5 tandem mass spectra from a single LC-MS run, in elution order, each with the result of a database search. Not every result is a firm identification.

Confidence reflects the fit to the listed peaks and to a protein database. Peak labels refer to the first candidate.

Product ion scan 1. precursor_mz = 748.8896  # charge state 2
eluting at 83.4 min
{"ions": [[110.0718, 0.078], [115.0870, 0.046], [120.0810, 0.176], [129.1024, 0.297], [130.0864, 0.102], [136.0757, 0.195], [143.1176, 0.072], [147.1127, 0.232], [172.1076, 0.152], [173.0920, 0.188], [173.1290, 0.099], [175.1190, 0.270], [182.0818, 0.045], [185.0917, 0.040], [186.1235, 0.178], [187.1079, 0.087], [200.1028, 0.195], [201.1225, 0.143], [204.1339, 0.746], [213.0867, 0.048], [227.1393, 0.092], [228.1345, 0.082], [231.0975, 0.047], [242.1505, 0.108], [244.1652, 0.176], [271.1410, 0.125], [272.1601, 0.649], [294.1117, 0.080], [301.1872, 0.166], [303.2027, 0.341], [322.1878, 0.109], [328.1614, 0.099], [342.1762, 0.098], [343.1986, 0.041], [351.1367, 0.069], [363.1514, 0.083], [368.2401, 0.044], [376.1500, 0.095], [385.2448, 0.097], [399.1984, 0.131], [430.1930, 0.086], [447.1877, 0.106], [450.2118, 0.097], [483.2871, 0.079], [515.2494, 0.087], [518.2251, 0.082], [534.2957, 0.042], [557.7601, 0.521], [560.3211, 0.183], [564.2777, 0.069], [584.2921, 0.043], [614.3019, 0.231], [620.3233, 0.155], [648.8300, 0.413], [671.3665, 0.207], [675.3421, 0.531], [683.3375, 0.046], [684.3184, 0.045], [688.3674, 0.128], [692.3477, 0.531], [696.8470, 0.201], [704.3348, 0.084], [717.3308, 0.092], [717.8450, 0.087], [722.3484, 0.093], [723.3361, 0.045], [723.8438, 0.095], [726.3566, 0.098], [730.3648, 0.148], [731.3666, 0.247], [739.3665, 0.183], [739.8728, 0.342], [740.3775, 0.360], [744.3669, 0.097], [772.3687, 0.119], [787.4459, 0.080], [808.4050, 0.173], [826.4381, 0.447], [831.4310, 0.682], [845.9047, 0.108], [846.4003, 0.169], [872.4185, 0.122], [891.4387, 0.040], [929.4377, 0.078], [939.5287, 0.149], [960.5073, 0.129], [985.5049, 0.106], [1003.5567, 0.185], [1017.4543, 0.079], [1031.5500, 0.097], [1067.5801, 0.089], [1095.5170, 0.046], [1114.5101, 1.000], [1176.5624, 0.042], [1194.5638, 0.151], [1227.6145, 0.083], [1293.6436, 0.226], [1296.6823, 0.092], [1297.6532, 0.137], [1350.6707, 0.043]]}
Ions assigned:
147.1127	y1
204.1339	y2
303.2027	y3
826.4381	y8
939.5287	y9
1067.5801	y10
534.2957	y10^2+
620.3233	y12^2+
648.8300	y13^2+
692.3477	y14^2+
201.1225	b2
430.1930	b5
808.4050	b8
1095.5170	b11
1194.5638	b12
1293.6436	b13
1350.6707	b14
129.1024	y1-H2O
130.0864	y1-NH3
186.1235	y2-H2O
187.1079	y2-NH3
385.2448	y4-NH3
671.3665	y7-H2O
683.3375	y14-H2O^2+
891.4387	b9-H2O
1176.5624	b12-H2O
173.1290	a2
739.8728	prec-H2O^2+
740.3775	prec-NH3^2+
110.0718	immonium H
Sequence: LSGGDQLHTGT(+27.99)VVGK (60%); alternatively LSGGDQLHT(+27.99)GTVVGK (25%)

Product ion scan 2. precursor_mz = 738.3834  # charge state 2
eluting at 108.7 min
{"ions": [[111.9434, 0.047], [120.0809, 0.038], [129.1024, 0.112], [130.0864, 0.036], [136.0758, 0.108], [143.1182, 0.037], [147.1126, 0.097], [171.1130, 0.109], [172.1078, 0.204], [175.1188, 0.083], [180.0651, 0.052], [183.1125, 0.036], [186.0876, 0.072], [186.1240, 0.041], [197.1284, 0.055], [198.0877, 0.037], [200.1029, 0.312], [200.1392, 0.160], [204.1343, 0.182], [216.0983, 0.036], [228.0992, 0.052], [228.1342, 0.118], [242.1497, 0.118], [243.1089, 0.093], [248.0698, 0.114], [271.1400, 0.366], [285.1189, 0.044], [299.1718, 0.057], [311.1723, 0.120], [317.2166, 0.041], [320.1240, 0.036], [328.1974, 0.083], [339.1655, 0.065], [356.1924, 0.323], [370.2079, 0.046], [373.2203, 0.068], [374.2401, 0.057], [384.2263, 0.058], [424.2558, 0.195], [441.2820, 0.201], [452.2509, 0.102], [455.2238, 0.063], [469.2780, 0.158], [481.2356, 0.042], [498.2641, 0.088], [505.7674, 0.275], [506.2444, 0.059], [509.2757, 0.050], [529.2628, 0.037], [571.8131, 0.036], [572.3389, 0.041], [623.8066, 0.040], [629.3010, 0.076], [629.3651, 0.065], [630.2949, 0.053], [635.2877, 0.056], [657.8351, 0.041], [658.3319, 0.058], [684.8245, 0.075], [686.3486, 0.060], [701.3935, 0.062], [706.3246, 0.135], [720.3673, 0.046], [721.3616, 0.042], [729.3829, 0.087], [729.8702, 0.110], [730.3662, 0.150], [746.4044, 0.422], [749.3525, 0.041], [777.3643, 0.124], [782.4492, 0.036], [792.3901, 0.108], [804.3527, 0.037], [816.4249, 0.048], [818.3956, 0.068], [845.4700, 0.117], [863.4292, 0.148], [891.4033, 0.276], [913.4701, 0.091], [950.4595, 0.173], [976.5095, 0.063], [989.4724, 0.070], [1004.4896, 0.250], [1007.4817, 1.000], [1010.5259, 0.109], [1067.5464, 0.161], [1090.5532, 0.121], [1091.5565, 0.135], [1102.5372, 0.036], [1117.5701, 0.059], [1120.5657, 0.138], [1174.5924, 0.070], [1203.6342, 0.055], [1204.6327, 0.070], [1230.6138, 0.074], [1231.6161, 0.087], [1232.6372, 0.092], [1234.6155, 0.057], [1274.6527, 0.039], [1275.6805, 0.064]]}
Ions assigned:
147.1126	y1
204.1343	y2
317.2166	y3
374.2401	y4
572.3389	y6
629.3651	y7
792.3901	y8
863.4292	y9
950.4595	y10
1007.4817	y11
1120.5657	y12
1234.6155	y13
171.1130	b2
242.1497	b3
356.1924	b4
469.2780	b5
129.1024	y1-H2O
130.0864	y1-NH3
186.1240	y2-H2O
989.4724	y11-H2O
339.1655	b4-NH3
452.2509	b5-NH3
509.2757	b6-NH3
143.1182	a2
328.1974	a4
441.2820	a5
729.8702	prec-NH3^2+
198.0877	int GSA-H2O
216.0983	int GSA
228.1342	int GLG
243.1089	int GAN
299.1718	int ANI
730.3662	prec-NH3^2+ isotope
Sequence: LGANIGSAM(+31.99)GPTGLGK (90%)
Precursor error: +4.9 ppm

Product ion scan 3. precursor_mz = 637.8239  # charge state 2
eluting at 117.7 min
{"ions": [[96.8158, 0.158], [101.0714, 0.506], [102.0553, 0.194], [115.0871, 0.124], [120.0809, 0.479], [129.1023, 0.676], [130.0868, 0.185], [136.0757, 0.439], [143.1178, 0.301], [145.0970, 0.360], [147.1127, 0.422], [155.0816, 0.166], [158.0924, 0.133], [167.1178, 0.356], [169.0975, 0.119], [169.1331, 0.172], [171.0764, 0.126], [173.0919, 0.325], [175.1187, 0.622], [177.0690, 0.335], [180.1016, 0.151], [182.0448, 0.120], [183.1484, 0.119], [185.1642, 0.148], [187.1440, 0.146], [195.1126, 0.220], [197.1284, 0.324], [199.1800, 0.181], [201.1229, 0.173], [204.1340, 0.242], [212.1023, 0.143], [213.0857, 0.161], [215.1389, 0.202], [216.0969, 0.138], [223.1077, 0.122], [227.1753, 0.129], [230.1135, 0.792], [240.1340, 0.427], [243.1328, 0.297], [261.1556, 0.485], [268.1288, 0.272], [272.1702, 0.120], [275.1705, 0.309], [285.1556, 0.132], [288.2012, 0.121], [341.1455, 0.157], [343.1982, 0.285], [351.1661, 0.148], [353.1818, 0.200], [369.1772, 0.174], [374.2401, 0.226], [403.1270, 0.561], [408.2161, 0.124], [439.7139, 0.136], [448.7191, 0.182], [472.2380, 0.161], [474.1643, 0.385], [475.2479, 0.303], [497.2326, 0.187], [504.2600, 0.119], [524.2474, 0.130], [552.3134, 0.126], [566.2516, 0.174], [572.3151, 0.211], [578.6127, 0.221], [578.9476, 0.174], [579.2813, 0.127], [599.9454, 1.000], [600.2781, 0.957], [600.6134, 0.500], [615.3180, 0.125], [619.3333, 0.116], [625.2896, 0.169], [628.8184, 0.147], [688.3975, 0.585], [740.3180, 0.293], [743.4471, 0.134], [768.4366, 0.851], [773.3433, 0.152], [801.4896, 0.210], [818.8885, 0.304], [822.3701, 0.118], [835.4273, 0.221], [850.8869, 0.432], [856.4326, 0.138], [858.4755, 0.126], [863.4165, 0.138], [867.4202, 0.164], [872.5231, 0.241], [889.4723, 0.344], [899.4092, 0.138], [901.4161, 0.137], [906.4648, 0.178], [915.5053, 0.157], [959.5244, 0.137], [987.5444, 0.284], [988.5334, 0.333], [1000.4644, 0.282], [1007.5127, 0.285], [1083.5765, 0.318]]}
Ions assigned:
147.1127	y1
261.1556	y2
374.2401	y3
688.3975	y6
801.4896	y7
872.5231	y8
987.5444	y9
403.1270	b3
474.1643	b4
901.4161	b8
129.1023	y1-H2O
130.0868	y1-NH3
628.8184	prec-H2O^2+
101.0714	immonium Q
Sequence: (+27.99)-MQDAITNVINK (40%)

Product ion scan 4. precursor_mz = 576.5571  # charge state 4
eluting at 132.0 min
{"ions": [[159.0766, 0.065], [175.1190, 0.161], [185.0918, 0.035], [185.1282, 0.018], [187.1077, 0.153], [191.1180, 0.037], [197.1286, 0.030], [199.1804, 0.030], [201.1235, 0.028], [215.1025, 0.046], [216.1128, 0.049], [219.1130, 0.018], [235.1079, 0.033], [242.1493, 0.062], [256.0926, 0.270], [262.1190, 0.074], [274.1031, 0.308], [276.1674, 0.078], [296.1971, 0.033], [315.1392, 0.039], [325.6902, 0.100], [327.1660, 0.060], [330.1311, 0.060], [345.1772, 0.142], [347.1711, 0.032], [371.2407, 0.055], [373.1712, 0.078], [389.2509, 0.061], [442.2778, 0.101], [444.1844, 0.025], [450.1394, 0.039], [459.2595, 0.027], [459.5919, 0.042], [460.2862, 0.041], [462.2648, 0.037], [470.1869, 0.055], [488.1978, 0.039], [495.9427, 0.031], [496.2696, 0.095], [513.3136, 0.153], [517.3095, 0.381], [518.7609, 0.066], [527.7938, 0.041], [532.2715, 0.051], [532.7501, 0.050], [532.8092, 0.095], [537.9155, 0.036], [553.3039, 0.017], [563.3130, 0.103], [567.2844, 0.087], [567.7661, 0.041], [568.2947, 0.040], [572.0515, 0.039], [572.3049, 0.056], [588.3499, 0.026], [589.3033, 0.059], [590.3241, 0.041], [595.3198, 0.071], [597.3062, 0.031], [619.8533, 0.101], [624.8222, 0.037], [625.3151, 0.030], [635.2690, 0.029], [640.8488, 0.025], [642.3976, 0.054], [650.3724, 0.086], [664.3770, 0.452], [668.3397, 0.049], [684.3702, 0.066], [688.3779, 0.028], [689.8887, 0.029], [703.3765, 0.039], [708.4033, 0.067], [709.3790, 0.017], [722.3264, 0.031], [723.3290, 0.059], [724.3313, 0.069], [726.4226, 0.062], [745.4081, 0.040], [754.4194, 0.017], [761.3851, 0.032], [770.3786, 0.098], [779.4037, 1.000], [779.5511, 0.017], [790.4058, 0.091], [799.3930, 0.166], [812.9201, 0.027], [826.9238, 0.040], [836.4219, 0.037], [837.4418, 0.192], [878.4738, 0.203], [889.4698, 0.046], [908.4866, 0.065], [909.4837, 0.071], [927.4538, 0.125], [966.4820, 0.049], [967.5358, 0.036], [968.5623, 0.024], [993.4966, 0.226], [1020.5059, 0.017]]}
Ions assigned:
175.1190	y1
371.2407	y3
442.2778	y4
513.3136	y5
650.3724	y6
325.6902	y6^2+
967.5358	y9
527.7938	y10^2+
563.3130	y11^2+
619.8533	y12^2+
688.3779	y13^2+
459.2595	y13^3+
684.3702	b6
799.3930	b7
927.4538	b8
589.3033	b10^2+
624.8222	b11^2+
668.3397	b12^2+
770.3786	b14^2+
826.9238	b15^2+
597.3062	b16^3+
966.4820	b18^2+
276.1674	b5-H2O^2+
761.3851	b14-H2O^2+
572.0515	prec-NH3^4+
459.5919	y13^3+ isotope
572.3049	prec-NH3^4+ isotope
Sequence: VRELADDQHLASFGIHAAPVR with an M+1 precursor (99%)

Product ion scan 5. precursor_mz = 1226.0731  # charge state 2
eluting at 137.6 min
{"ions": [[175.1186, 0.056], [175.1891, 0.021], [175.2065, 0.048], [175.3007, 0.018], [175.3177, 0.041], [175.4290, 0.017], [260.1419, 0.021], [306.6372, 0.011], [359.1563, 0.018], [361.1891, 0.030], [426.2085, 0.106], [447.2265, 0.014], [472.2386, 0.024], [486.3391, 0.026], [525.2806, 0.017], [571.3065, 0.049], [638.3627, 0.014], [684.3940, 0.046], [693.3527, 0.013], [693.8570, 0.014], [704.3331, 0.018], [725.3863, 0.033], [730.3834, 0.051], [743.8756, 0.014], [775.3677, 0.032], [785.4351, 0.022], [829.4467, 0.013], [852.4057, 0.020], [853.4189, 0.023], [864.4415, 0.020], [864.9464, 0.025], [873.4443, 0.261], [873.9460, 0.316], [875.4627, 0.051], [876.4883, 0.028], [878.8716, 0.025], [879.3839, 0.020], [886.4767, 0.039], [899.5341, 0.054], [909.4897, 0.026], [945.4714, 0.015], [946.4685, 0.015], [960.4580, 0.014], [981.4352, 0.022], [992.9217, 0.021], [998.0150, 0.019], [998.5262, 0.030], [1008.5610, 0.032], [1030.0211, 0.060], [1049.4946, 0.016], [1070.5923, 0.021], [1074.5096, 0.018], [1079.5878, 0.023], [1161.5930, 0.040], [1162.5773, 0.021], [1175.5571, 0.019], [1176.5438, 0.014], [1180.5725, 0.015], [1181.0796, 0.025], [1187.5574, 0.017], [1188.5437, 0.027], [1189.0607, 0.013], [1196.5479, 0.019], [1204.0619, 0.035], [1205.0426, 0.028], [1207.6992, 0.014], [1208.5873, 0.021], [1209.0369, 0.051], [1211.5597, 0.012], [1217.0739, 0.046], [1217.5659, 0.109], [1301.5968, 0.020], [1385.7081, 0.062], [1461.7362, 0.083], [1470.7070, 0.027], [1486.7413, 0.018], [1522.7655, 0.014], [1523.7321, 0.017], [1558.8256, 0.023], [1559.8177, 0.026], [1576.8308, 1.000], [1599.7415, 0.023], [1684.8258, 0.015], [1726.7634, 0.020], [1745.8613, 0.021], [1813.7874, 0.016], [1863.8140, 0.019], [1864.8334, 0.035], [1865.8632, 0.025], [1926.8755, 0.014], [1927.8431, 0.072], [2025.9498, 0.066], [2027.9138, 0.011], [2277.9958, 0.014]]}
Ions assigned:
175.1186	y1
852.4057	y7
981.4352	y8
1726.7634	y16
1813.7874	y17
1926.8755	y18
2025.9498	y19
426.2085	b3
525.2806	b4
638.3627	b5
725.3863	b6
1470.7070	b14
1599.7415	b15
704.3331	y6-NH3
1217.0739	prec-H2O^2+
1217.5659	prec-NH3^2+
Sequence: (+57.02)-RPDVISPGGNAYGEEMTATC(+57.02)LR (20%); alternatively RPD(+57.02)VISPGGNAYGEEMTATC(+57.02)LR (15%)

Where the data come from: Protein digestion was performed with trypsin. The peptide ions were fragmented by HCD; the mass spectrometer was Q Exactive.